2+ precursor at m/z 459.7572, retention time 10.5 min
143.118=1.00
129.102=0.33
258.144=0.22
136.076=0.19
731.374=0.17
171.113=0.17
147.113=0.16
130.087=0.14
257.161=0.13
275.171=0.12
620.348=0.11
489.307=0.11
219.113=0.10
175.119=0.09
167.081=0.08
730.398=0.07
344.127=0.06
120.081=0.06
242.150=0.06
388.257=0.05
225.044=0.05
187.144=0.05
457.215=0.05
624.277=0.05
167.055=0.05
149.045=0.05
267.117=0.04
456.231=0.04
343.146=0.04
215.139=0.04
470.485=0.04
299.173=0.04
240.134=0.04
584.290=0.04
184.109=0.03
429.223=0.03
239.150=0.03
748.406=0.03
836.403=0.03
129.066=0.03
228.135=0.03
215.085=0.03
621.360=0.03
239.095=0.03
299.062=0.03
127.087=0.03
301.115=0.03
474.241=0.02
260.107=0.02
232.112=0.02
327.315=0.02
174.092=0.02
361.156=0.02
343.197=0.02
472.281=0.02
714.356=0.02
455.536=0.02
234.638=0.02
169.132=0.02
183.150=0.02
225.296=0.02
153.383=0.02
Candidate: AVQMTLQK (confident, 99%)
Modified residues: none
Molecular formula: C39H71N11O12S
Calculated mass: 917.5004 Da
Precursor error: -0.6 ppm
Matched intensity: 68%
Bonds covered: 6 of 7
Neutral mass: 917.500 Da
Order not shown by the fragments: A1-V2
Peak identities: y1-H2O at 129.102, y1-NH3 at 130.087, a2 at 143.118, y1 at 147.113, b2 at 171.113, internal TL-CO at 187.144, internal TL at 215.139, internal VQ at 228.135, internal QM-CO at 232.112, internal LQ at 242.150, y2-H2O at 257.161, y2-NH3 at 258.144, internal QM at 260.107, y2 at 275.171, b3 at 299.173, internal QMT-H2O at 343.146, internal TLQ at 343.197, internal QMT at 361.156, y3 at 388.257, y4-NH3 at 472.281, internal QMTL at 474.241, y4 at 489.307, y5 at 620.348, y6-H2O at 730.398, y6-NH3 at 731.374, y6 at 748.406

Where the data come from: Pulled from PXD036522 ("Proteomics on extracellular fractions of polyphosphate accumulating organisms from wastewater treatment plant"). Sample details: organism: polyphosphate accumulating organism enrichment (Ca. Accumulibacter, Dechloromonas); material: extracellular polymeric substances of enrichment biomass; treatment: 13C-acetate labelling; medium: mineral medium with acetate and yeast extract; setting: anaerobic-aerobic sequencing batch reactor, end of aerobic phase; extract: alkaline EPS extraction (0.1 M NaOH, 80 °C). Enzyme used for proteolysis: trypsin. Acquired on Q Exactive with HCD.